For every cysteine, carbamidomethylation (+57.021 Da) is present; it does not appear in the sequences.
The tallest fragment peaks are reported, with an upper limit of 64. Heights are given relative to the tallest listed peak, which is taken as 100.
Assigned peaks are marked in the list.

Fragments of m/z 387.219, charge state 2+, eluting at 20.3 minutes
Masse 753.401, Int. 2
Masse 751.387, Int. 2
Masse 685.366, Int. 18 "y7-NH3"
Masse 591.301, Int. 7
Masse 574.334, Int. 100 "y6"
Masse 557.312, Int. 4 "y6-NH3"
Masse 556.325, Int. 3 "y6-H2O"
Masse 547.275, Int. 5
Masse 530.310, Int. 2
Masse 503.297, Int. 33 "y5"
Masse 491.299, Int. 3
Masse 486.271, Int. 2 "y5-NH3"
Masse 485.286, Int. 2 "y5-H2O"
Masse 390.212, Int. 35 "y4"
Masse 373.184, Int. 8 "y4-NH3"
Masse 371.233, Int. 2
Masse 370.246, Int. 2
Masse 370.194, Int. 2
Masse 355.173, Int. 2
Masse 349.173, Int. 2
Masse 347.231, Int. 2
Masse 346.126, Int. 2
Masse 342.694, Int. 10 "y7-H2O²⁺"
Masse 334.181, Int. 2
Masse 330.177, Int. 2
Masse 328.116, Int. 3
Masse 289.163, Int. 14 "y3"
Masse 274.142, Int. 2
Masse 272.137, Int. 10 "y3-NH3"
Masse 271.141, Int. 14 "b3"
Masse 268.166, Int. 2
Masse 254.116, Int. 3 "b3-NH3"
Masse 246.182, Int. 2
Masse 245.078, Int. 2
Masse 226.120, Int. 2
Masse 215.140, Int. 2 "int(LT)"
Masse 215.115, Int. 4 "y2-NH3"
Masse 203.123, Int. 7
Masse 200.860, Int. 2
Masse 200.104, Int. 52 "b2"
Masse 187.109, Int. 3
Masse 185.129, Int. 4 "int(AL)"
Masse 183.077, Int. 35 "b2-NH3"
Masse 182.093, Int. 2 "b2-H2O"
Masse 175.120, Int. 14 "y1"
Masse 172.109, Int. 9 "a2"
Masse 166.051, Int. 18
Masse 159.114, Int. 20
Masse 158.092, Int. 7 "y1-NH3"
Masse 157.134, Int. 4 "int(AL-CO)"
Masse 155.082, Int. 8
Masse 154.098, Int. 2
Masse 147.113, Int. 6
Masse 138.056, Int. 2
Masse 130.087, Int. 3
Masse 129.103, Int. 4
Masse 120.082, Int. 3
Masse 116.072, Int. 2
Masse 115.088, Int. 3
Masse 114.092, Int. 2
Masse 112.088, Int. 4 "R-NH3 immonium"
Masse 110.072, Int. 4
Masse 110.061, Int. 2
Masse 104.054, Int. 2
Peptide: AQALTGGR
Confidence: near certain, 99%
Modified residues: none | Elemental formula: C31H56N12O11 | Monoisotopic mass: 772.4192 Da | Explained intensity: 74% | Backbone bonds with an ion: 5 of 7 | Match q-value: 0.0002 | From protein: Succinate--CoA ligase [ADP-forming] subunit beta, mitochondrial (LSC2, A0A1D8PTB5) | Residues: 66-73 | Observed mass: 772.423 Da | Residues whose order the peaks leave open: A1-Q2

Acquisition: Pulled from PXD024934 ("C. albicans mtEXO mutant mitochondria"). The analysed material came from Candida albicans. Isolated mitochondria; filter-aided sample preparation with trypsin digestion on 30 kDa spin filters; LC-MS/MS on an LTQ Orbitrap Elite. Recorded for this sample: material: isolated mitochondria; extract: FASP trypsin digest. Digestion enzyme: trypsin. Mass spectrometer: LTQ Orbitrap Elite. Fragmentation method: HCD.